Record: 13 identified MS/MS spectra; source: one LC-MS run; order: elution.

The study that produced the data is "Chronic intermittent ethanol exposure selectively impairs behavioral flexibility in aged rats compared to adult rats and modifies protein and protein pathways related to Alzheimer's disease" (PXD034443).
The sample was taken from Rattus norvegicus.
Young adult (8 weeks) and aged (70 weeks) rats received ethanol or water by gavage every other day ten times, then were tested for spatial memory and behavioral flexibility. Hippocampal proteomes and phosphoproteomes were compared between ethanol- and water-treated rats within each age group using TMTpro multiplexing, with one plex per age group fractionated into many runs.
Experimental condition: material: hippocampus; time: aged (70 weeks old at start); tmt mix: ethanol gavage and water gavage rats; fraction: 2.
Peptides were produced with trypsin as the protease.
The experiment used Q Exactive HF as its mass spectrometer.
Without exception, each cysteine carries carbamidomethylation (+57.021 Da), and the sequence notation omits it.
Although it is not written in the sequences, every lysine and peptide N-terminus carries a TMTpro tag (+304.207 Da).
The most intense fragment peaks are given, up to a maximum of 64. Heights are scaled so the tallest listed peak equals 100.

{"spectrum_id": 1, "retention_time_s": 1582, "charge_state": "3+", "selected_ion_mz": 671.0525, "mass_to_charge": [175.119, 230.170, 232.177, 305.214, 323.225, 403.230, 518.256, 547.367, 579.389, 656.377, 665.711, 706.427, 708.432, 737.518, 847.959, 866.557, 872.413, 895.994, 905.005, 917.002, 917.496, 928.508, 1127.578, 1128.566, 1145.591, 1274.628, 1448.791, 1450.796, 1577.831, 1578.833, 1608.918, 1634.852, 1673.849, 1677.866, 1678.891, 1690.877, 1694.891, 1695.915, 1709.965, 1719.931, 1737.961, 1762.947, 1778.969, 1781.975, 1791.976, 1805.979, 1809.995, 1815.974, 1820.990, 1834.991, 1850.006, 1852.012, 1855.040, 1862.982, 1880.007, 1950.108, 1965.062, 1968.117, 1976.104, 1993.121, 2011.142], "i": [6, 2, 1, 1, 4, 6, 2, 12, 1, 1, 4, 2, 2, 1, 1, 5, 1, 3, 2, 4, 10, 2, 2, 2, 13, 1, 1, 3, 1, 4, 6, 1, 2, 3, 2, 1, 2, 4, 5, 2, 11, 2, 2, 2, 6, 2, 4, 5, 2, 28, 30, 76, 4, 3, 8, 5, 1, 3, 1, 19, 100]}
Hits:
1. KEPSTVSRDEVR	90%
Protein's organism: Rattus norvegicus
Fragment assignments: 175.119 [y1], 305.214 [intact tag], 403.230 [y3], 518.256 [y4], 737.518 [b1], 866.557 [b2], 1127.578 [y10-18], 1128.566 [y10-17], 1145.591 [y10], 1274.628 [y11], 1608.918 [b9], 1709.965 [a10], 1737.961 [b10], 2011.142 [prec]

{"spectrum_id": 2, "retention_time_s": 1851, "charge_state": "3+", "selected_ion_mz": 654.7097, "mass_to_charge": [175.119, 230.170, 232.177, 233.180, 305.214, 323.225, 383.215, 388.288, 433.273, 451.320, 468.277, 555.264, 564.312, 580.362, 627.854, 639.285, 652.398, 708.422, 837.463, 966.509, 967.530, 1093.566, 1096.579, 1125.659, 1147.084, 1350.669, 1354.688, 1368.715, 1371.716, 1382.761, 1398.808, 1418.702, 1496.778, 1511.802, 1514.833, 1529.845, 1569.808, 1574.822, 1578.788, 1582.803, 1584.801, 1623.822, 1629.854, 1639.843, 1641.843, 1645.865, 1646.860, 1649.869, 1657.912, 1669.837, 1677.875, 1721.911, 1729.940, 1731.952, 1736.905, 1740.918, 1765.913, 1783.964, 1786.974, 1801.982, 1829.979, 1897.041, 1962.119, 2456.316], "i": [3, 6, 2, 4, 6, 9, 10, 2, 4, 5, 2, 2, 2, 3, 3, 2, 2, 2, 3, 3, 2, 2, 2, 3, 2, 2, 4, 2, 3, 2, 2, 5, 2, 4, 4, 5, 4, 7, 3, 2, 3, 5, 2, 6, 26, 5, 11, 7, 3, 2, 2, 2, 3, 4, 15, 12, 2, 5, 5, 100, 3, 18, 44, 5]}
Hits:
1. QMKEEQEK	90%
Fragment assignments: 305.214 [intact tag], 433.273 [b1], 451.320 [y1], 564.312 [b2], 580.362 [y2], 627.854 [b5^2], 708.422 [y3], 837.463 [y4], 966.509 [y5], 1125.659 [b4], 1382.761 [b6], 1398.808 [y6], 1511.802 [b7], 1529.845 [y7], 1962.119 [prec]

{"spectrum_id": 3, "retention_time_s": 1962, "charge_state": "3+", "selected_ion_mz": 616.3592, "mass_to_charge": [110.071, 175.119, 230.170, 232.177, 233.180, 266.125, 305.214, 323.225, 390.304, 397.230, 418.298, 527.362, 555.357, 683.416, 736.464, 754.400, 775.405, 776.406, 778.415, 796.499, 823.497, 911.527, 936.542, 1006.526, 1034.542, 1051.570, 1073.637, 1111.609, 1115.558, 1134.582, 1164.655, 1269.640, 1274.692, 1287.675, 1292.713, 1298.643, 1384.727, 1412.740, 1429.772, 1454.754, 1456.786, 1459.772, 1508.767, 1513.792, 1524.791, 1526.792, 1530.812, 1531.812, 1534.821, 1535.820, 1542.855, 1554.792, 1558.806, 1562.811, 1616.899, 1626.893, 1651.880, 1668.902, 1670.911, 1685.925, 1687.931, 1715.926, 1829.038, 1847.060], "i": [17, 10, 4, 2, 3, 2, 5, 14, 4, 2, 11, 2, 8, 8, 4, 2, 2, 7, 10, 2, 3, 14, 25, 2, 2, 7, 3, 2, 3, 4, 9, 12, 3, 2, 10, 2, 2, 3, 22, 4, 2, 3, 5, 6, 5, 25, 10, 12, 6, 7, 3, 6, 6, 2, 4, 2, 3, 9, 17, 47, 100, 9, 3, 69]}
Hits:
1. LHQLDAEKER	99%
Protein's organism: Rattus norvegicus
Fragment assignments: 110.071 [Imm-H], 175.119 [y1], 305.214 [intact tag], 390.304 [a1], 418.298 [b1], 527.362 [a2], 555.357 [b2], 683.416 [b3], 736.464 [y3], 796.499 [b4], 911.527 [b5], 936.542 [y5], 1034.542 [y6-17], 1051.570 [y6], 1111.609 [b7], 1164.655 [y7], 1274.692 [y8-18], 1292.713 [y8], 1412.740 [y9-17], 1429.772 [y9], 1847.060 [prec]

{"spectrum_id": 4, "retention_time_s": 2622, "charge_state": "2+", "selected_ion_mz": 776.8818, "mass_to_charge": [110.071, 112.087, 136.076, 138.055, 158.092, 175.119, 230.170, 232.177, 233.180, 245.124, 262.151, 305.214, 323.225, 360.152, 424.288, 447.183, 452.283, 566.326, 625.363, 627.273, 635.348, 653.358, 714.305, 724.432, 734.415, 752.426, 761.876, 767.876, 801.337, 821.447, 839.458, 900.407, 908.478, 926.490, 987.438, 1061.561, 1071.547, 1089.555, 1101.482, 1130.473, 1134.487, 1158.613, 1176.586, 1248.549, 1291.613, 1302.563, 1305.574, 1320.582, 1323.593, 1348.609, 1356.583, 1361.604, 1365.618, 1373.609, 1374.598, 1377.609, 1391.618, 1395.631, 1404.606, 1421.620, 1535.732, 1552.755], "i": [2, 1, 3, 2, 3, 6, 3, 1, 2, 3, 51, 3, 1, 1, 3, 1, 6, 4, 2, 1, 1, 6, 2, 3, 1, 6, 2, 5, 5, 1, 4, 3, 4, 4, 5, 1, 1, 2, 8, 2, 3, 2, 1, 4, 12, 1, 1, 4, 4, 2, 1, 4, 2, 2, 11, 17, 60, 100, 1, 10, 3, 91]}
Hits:
1. FNSVSSYSDSR	99%
Fragment assignments: 112.087 [Imm-R-17], 136.076 [Imm-Y], 158.092 [y1-17], 175.119 [y1], 245.124 [y2-17], 262.151 [y2], 305.214 [intact tag], 360.152 [y3-17], 424.288 [a1], 447.183 [y4-17], 452.283 [b1], 566.326 [b2], 625.363 [a3], 627.273 [y5], 635.348 [b3-18], 653.358 [b3], 714.305 [y6], 724.432 [a4], 734.415 [b4-18], 752.426 [b4], 767.876 [prec-18^2], 801.337 [y7], 821.447 [b5-18], 839.458 [b5], 900.407 [y8], 908.478 [b6-18], 926.490 [b6], 987.438 [y9], 1061.561 [a7], 1071.547 [b7-18], 1089.555 [b7], 1101.482 [y10], 1176.586 [b8], 1291.613 [b9], 1552.755 [prec]

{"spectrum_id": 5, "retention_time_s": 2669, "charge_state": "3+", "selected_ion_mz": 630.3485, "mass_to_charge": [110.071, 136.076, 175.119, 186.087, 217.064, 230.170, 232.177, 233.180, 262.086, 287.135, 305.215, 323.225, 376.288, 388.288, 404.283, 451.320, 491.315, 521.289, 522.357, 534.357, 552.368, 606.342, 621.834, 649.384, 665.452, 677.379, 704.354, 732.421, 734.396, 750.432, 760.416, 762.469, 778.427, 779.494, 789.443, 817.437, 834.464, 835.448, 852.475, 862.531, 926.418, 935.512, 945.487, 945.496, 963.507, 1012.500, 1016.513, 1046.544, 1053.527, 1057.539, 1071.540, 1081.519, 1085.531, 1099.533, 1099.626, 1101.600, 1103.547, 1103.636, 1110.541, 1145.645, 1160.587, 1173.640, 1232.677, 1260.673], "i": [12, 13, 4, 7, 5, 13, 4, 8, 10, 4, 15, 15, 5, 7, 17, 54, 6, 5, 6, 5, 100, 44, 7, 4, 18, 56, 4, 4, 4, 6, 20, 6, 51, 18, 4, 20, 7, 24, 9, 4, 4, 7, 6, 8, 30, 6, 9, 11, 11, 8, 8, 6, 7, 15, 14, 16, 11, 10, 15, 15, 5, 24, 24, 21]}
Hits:
1. VSDATGQM(ox)NLTK	99%
Protein's organism: Rattus norvegicus
Fragment assignments: 186.087 [int GQ], 262.086 [int M(ox)N], 287.135 [int TGQ], 305.215 [intact tag], 376.288 [a1], 404.283 [b1], 451.320 [y1], 491.315 [b2], 534.357 [y2-18], 552.368 [y2], 606.342 [b3], 649.384 [a4], 665.452 [y3], 677.379 [b4], 750.432 [a5], 760.416 [b5-18], 762.469 [y4-17], 778.427 [b5], 779.494 [y4], 817.437 [b6-18], 835.448 [b6], 862.531 [y5-64], 935.512 [a7], 945.496 [b7-18], 963.507 [b7], 1046.544 [b8-64], 1110.541 [b8], 1160.587 [b9-64]

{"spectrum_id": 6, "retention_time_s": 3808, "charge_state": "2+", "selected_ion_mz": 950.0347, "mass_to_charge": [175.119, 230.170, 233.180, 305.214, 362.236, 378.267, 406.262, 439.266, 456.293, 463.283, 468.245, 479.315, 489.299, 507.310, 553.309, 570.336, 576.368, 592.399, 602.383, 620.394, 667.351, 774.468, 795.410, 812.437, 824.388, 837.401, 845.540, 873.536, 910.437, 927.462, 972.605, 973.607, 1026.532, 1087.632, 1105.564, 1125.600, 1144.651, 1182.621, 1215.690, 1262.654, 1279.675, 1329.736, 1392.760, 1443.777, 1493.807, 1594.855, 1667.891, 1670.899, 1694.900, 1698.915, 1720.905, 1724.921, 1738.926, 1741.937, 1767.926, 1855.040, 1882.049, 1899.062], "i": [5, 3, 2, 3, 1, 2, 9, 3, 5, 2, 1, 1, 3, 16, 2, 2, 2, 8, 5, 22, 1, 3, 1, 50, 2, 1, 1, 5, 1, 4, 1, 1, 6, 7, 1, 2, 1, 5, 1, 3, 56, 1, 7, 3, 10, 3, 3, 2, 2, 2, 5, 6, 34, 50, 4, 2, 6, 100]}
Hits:
1. TTLPGVVDGANNPAIR	99%
Fragment assignments: 175.119 [y1], 305.214 [intact tag], 378.267 [a1], 406.262 [b1], 439.266 [y4-17], 456.293 [y4], 468.245 [int PGVVD], 479.315 [a2], 489.299 [b2-18], 507.310 [b2], 553.309 [y5-17], 570.336 [y5], 592.399 [a3], 602.383 [b3-18], 620.394 [b3], 667.351 [y6-17], 774.468 [b5], 795.410 [y8-17], 812.437 [y8], 845.540 [a6], 873.536 [b6], 910.437 [y9-17], 927.462 [y9], 972.605 [b7], 973.607 [b7 13C], 1026.532 [y10], 1087.632 [b8], 1125.600 [y11], 1144.651 [b9], 1182.621 [y12], 1215.690 [b10], 1262.654 [y13-17], 1279.675 [y13], 1329.736 [b11], 1392.760 [y14], 1443.777 [b12], 1493.807 [y15], 1899.062 [prec]

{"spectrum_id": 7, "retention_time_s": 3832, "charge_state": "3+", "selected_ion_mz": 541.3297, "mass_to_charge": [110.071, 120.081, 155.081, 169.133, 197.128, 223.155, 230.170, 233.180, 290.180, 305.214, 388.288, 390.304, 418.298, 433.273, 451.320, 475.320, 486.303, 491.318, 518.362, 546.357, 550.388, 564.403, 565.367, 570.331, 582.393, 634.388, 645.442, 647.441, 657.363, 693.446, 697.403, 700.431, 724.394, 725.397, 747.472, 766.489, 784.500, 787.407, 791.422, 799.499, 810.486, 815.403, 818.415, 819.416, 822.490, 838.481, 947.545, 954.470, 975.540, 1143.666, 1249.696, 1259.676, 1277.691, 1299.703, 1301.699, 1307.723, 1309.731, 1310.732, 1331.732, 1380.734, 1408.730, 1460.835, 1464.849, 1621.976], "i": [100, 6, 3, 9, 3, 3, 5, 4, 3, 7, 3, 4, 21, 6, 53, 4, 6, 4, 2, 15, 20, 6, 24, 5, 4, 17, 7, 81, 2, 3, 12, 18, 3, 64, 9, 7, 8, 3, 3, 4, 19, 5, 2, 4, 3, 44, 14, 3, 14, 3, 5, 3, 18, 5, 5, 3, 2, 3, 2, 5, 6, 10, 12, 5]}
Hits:
1. LFCLHPVK	99%
Fragment assignments: 110.071 [Imm-H], 120.081 [Imm-F], 169.133 [int PV-28], 197.128 [int PV], 305.214 [intact tag], 390.304 [a1], 418.298 [b1], 451.320 [y1], 550.388 [y2], 565.367 [b2], 647.441 [y3], 697.403 [a3], 725.397 [b3], 766.489 [y4-18], 784.500 [y4], 810.486 [a4], 838.481 [b4], 947.545 [a5], 975.540 [b5], 1621.976 [prec]

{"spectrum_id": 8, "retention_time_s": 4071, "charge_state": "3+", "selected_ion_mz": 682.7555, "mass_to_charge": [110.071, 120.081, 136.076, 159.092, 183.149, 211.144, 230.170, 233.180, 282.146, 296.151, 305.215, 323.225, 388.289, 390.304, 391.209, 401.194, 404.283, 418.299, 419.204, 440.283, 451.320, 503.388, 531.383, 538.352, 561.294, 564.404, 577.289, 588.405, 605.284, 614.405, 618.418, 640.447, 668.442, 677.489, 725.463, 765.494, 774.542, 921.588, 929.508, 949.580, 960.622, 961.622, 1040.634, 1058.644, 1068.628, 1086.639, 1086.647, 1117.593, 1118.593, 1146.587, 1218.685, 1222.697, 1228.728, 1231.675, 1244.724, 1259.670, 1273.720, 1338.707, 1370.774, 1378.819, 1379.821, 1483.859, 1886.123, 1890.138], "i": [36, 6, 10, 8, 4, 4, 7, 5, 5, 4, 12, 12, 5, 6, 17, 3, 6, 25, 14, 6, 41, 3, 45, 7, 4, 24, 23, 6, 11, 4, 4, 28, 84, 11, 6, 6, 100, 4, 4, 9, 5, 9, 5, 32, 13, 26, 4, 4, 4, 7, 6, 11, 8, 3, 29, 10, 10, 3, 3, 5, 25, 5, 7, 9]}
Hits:
1. LLHPPSHWPLIK	99%
Protein's organism: Rattus norvegicus
Fragment assignments: 110.071 [Imm-H], 159.092 [Imm-W], 183.149 [int PL-28], 211.144 [int PL], 282.146 [int PPS], 305.215 [intact tag], 390.304 [a1], 418.299 [b1], 419.204 [int HPPS], 451.320 [y1], 503.388 [a2], 531.383 [b2], 564.404 [y2], 605.284 [int PPSHW], 640.447 [a3], 668.442 [b3], 677.489 [y3], 765.494 [b4], 774.542 [y4], 921.588 [a6], 949.580 [b6], 960.622 [y5], 1058.644 [a7], 1068.628 [b7-18], 1086.639 [b7], 1378.819 [y9]

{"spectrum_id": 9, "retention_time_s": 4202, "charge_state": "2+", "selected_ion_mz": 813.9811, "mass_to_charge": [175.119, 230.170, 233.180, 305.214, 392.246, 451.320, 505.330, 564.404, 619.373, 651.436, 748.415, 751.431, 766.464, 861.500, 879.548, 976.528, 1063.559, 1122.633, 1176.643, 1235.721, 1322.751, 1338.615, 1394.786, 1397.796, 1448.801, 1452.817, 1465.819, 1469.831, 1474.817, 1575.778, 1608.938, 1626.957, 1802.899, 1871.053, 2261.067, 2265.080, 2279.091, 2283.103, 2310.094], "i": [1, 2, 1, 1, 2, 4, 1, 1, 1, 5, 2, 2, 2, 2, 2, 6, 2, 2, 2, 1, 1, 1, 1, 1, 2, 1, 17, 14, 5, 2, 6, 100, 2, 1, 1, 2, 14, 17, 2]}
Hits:
1. SLNELDSLK	90%
Protein's organism: Rattus norvegicus
Fragment assignments: 305.214 [intact tag], 392.246 [b1], 451.320 [y1], 505.330 [b2], 564.404 [y2], 619.373 [b3], 651.436 [y3], 748.415 [b4], 766.464 [y4], 861.500 [b5], 879.548 [y5], 976.528 [b6], 1063.559 [b7], 1122.633 [y7], 1176.643 [b8], 1235.721 [y8], 1626.957 [prec]

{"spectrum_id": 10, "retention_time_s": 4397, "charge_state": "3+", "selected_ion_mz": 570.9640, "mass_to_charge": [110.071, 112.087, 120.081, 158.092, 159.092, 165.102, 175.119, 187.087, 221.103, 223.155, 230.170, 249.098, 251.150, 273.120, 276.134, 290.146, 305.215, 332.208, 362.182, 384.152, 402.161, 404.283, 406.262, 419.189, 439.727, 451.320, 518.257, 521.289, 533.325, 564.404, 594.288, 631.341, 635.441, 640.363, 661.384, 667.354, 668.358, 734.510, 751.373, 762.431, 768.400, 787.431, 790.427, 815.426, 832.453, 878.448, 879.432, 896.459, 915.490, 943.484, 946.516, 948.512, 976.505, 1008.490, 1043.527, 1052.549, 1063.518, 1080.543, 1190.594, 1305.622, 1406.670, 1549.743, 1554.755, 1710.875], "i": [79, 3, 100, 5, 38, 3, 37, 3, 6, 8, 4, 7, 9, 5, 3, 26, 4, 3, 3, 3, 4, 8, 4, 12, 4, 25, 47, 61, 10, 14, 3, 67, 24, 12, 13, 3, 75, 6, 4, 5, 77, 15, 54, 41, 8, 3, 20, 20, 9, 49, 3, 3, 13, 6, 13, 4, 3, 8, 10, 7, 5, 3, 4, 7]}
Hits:
1. TDFFQHLVEDR	99%
Protein's organism: Rattus norvegicus
Fragment assignments: 110.071 [Imm-H], 112.087 [Imm-R-17], 120.081 [Imm-F], 158.092 [y1-17], 175.119 [y1], 223.155 [int HL-28], 251.150 [int HL], 273.120 [y2-17], 276.134 [int FQ], 290.146 [y2], 305.215 [intact tag], 402.161 [y3-17], 406.262 [b1], 419.189 [y3], 439.727 [y7-18^2], 518.257 [y4], 521.289 [b2], 631.341 [y5], 640.363 [a3], 668.358 [b3], 751.373 [y6-17], 768.400 [y6], 787.431 [a4], 815.426 [b4], 878.448 [y7-18], 879.432 [y7-17], 896.459 [y7], 915.490 [a5], 943.484 [b5], 1043.527 [y8], 1052.549 [a6], 1063.518 [b6-17], 1080.543 [b6], 1190.594 [y9], 1305.622 [y10], 1710.875 [prec]

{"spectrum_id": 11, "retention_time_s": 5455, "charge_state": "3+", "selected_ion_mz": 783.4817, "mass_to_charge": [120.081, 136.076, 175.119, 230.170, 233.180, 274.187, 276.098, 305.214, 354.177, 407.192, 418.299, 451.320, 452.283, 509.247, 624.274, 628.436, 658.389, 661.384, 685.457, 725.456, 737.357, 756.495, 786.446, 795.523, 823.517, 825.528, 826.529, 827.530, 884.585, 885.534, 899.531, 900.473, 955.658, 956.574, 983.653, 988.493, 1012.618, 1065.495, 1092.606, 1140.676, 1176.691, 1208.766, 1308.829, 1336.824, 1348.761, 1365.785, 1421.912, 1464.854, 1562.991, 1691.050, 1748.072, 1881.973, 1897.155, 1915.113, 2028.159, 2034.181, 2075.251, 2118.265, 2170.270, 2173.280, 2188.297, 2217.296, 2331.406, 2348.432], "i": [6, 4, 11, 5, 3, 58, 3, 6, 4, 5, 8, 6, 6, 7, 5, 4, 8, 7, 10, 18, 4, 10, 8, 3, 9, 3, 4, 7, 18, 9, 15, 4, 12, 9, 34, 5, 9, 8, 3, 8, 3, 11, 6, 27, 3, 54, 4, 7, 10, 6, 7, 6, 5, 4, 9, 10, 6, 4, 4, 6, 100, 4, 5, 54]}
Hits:
1. FKVPQQILQGLVDVR	99%
Protein's organism: Rattus norvegicus
Fragment assignments: 120.081 [Imm-F], 175.119 [y1], 274.187 [y2], 305.214 [intact tag], 354.177 [int PQQ], 452.283 [b1], 658.389 [y6], 725.456 [b7^2], 786.446 [y7], 884.585 [b2], 899.531 [y8], 955.658 [a3], 983.653 [b3], 1012.618 [y9], 1140.676 [y10], 1208.766 [b5], 1308.829 [a6], 1336.824 [b6], 1348.761 [y12-17], 1365.785 [y12], 1464.854 [y13], 1562.991 [b8], 1691.050 [b9], 1748.072 [b10], 1897.155 [y14], 2075.251 [b13], 2348.432 [prec]

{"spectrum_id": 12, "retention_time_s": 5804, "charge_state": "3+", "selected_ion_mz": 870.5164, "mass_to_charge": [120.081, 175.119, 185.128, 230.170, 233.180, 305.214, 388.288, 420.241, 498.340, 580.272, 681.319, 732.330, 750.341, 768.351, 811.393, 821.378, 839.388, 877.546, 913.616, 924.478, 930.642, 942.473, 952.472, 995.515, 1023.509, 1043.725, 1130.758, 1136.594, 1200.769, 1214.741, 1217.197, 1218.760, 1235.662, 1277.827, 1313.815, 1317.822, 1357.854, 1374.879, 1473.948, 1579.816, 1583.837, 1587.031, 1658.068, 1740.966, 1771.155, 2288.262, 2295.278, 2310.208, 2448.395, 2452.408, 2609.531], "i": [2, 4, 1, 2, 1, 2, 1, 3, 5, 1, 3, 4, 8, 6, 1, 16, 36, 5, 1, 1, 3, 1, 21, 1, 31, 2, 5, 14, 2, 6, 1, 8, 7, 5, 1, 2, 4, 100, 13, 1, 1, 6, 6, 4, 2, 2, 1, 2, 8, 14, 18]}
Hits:
1. DCTSALALVPFSIKPLLR	99%
Protein's organism: Rattus norvegicus
Fragment assignments: 120.081 [Imm-F], 175.119 [y1], 185.128 [int AL], 305.214 [intact tag], 420.241 [b1], 498.340 [y4], 580.272 [b2], 681.319 [b3], 750.341 [b4-18], 768.351 [b4], 811.393 [a5], 821.378 [b5-18], 839.388 [b5], 877.546 [int PFSIK], 913.616 [y5-17], 924.478 [a6], 930.642 [y5], 952.472 [b6], 995.515 [a7], 1023.509 [b7], 1043.725 [y6], 1130.758 [y7], 1136.594 [b8], 1235.662 [b9], 1277.827 [y8], 1357.854 [y9-17], 1374.879 [y9], 1473.948 [y10], 1587.031 [y11], 1658.068 [y12], 1771.155 [y13], 2609.531 [prec]

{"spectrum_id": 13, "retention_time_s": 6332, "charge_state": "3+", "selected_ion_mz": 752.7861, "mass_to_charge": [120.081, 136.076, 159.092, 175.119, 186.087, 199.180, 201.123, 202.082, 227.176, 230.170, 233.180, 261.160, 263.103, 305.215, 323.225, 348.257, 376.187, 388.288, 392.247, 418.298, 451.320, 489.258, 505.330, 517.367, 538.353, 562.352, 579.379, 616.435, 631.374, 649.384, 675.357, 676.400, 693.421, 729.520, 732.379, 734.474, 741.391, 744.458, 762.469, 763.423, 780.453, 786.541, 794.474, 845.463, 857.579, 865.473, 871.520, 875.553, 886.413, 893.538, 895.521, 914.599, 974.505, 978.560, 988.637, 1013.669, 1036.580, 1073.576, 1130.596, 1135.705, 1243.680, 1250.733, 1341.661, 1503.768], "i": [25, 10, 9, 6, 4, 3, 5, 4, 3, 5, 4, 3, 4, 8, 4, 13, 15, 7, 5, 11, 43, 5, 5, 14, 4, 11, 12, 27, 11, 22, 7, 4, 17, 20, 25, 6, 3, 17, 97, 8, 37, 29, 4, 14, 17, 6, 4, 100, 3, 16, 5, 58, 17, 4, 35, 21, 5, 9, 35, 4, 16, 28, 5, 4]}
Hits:
1. LVVIGAGVIGVELGSVWQR	99%
Protein's organism: Rattus norvegicus
Fragment assignments: 159.092 [Imm-W], 175.119 [y1], 186.087 [int GAG], 305.215 [intact tag], 418.298 [b1], 489.258 [y3], 517.367 [b2], 616.435 [b3], 675.357 [y5], 729.520 [b4], 732.379 [y6], 786.541 [b5], 845.463 [y7], 857.579 [b6], 914.599 [b7], 974.505 [y8], 1013.669 [b8], 1073.576 [y9], 1130.596 [y10], 1243.680 [y11]